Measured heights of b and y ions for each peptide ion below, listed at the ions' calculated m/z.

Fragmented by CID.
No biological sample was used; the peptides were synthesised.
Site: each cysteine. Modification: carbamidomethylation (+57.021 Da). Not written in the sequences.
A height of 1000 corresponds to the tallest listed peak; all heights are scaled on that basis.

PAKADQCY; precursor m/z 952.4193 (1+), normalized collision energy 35
297.1921 / 140 b3
342.1118 / 60 y2
368.2292 / 190 b4
470.1704 / 60 y3
483.2562 / 560 b5
585.1973 / 50 y4
611.3148 / 670 b6
656.2344 / 90 y5
771.3454 / 1000 b7
784.3294 / 880 y6
855.3665 / 210 y7

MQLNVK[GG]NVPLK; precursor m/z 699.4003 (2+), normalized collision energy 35
260.1064 / 420 b2
285.6841 / 20 y5 2+
357.2496 / 1000 y3
373.1904 / 170 b3
406.7531 / 30 y6 2+
414.7234 / 120 b6 2+
456.3181 / 290 y4
487.2333 / 220 b4
513.3087 / 80 y8 2+
521.2791 / 100 b8 2+
569.8055 / 680 b9 2+
570.3610 / 560 y5
586.3018 / 520 b5
626.3475 / 340 b10 2+
633.8801 / 440 y10 2+
812.4988 / 660 y6
828.4396 / 250 b6
911.5673 / 260 y7
942.4825 / 100 b7
1025.6102 / 530 y8
1041.5510 / 850 b8
1138.6942 / 650 y9
1251.6877 / 140 b10

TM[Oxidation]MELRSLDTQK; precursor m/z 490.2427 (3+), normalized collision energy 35
249.0903 / 80 b2
376.2191 / 110 y3
380.1308 / 20 b3
389.6830 / 30 b6 2+
424.2352 / 50 y7 2+
480.7773 / 360 y8 2+
509.1734 / 50 b4
545.2986 / 130 y9 2+
547.2545 / 50 b9 2+
597.7783 / 10 b10 2+
604.3301 / 20 y5
610.8188 / 1000 y10 2+
622.2575 / 10 b5
661.8076 / 20 b11 2+
684.3365 / 160 y11 2+
691.3621 / 30 y6

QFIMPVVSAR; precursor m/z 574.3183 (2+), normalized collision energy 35
175.1190 / 10 y1
246.1561 / 10 y2
276.1343 / 70 b2
314.6925 / 50 y6 2+
333.1881 / 160 y3
380.2127 / 90 y7 2+
389.2183 / 100 b3
432.2565 / 80 y4
436.7548 / 10 y8 2+
510.2890 / 30 y9 2+
520.2588 / 90 b4
531.3250 / 60 y5
617.3116 / 30 b5
628.3777 / 1000 y6
759.4182 / 170 y7
872.5023 / 160 y8
902.4804 / 20 b8
973.5176 / 10 b9
1019.5707 / 20 y9

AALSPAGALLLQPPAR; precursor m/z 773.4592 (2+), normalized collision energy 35
343.1976 / 50 b4
440.2504 / 1000 b5
511.2875 / 20 b6
568.3090 / 330 b7
639.3461 / 60 b8
645.8801 / 70 y13 2+
681.4042 / 240 y6
702.4221 / 30 y14 2+
752.4301 / 100 b9
794.4883 / 170 y7
865.5142 / 200 b10
907.5724 / 120 y8
978.5983 / 300 b11
1035.6310 / 60 y10
1106.6681 / 860 y11
1203.7208 / 160 y12
1290.7528 / 10 y13

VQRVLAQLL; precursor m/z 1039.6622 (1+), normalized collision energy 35
373.2445 / 10 y3
384.2354 / 210 b3
483.3038 / 100 b4
557.3657 / 20 y5
596.3879 / 130 b5
656.4341 / 30 y6
667.4250 / 230 b6
795.4835 / 1000 b7
812.5353 / 360 y7
908.5676 / 920 b8
940.5938 / 70 y8

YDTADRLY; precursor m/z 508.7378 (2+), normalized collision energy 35
182.0812 / 130 y1
279.0975 / 410 b2
295.1652 / 60 y2
319.1689 / 20 y5 2+
361.6588 / 50 b6 2+
369.6927 / 70 y6 2+
380.1452 / 130 b3
418.2009 / 120 b7 2+
427.2061 / 20 y7 2+
451.1823 / 130 b4
566.2093 / 390 b5
637.3304 / 360 y5
722.3104 / 90 b6
738.3781 / 1000 y6
835.3945 / 410 b7
853.4050 / 90 y7

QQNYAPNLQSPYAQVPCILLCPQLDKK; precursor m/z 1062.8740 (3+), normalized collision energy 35
557.8181 / 20 y9 2+
605.2678 / 50 b5
614.3601 / 20 y10 2+
728.4301 / 80 y6
742.9018 / 270 y12 2+
792.4360 / 40 y13 2+
856.4653 / 20 y14 2+
888.4608 / 90 y7
891.9839 / 30 y15 2+
929.4476 / 10 b8
973.5156 / 10 y16 2+
1001.5448 / 50 y8
1022.0419 / 110 y17 2+
1114.6289 / 40 y9
1129.5873 / 50 y19 2+
1144.5382 / 10 b10
1186.1293 / 40 y20 2+
1227.7130 / 10 y10
1243.1508 / 20 y21 2+
1291.6771 / 1000 y22 2+
1327.1957 / 220 y23 2+
1387.7437 / 10 y11
1408.7273 / 60 y24 2+
1465.7488 / 100 y25 2+
1484.7964 / 180 y12
1583.8647 / 10 y13
1702.8184 / 20 b15

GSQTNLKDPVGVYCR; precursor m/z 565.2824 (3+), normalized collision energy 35
175.1190 / 10 y1
249.6101 / 20 y3 2+
299.1443 / 40 y4 2+
327.6550 / 70 y5 2+
335.1496 / 50 y2
365.1981 / 30 b7 2+
422.7116 / 250 b8 2+
425.7156 / 1000 y7 2+
471.2380 / 380 b9 2+
483.2291 / 90 y8 2+
488.2100 / 20 b5
498.2129 / 440 y3
520.7722 / 530 b10 2+
547.2766 / 110 y9 2+
549.2829 / 180 b11 2+
597.2814 / 150 y4
598.8171 / 320 b12 2+
601.2940 / 50 b6
654.3028 / 840 y5
660.8401 / 20 y11 2+
680.3488 / 60 b13 2+
711.3639 / 30 y12 2+
729.3890 / 90 b7
753.3712 / 60 y6
760.3641 / 30 b14 2+
775.3932 / 10 y13 2+
844.4159 / 540 b8
850.4240 / 170 y7
941.4687 / 30 b9
965.4509 / 20 y8
1040.5371 / 40 b10
1097.5586 / 20 b11

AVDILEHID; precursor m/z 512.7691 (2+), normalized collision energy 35
171.1128 / 140 b2
247.1288 / 60 y2
286.1397 / 190 b3
384.1878 / 180 y3
389.7083 / 40 b7 2+
399.2238 / 300 b4
427.7163 / 40 y7 2+
446.2504 / 80 b8 2+
477.2505 / 30 y8 2+
626.3144 / 580 y5
641.3505 / 140 b6
739.3985 / 180 y6
778.4094 / 250 b7
854.4254 / 1000 y7
891.4935 / 230 b8

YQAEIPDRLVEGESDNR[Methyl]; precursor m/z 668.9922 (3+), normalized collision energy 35
292.1292 / 160 b2
303.1775 / 110 y2
363.1663 / 60 b3
410.6752 / 40 y7 2+
418.2045 / 40 y3
460.2094 / 10 y8 2+
487.2405 / 40 b8 2+
492.2089 / 60 b4
505.2365 / 100 y4
516.7515 / 30 y9 2+
543.7825 / 100 b9 2+
593.3168 / 180 b10 2+
594.8020 / 40 y10 2+
605.2930 / 180 b5
634.2791 / 120 y5
652.3155 / 90 y11 2+
657.8381 / 350 b11 2+
686.3488 / 30 b12 2+
691.3005 / 110 y6
700.8419 / 800 y12 2+
702.3457 / 40 b6
750.8701 / 180 b13 2+
757.3839 / 250 y13 2+
794.3861 / 50 b14 2+
817.3727 / 30 b7
820.3431 / 170 y7
821.9052 / 330 y14 2+
851.8996 / 80 b15 2+
857.4238 / 1000 y15 2+
908.9210 / 90 b16 2+
919.4116 / 30 y8
921.4531 / 30 y16 2+
973.4738 / 20 b8
1086.5579 / 10 b9
1185.6262 / 20 b10

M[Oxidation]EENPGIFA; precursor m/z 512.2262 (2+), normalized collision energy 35
237.1234 / 530 y2
277.0853 / 20 b2
350.2074 / 20 y3
406.1279 / 50 b3
407.2289 / 20 y4
504.2816 / 160 y5
520.1708 / 80 b4
618.3246 / 20 y6
674.2450 / 40 b6
787.3291 / 1000 b7
876.4098 / 20 y8
934.3975 / 10 b8

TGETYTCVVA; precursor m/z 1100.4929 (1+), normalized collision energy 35
448.2224 / 20 y4
549.2701 / 20 y5
552.2300 / 10 b5
653.2777 / 40 b6
712.3334 / 20 y6
813.3083 / 90 b7
912.3768 / 490 b8
1011.4452 / 1000 b9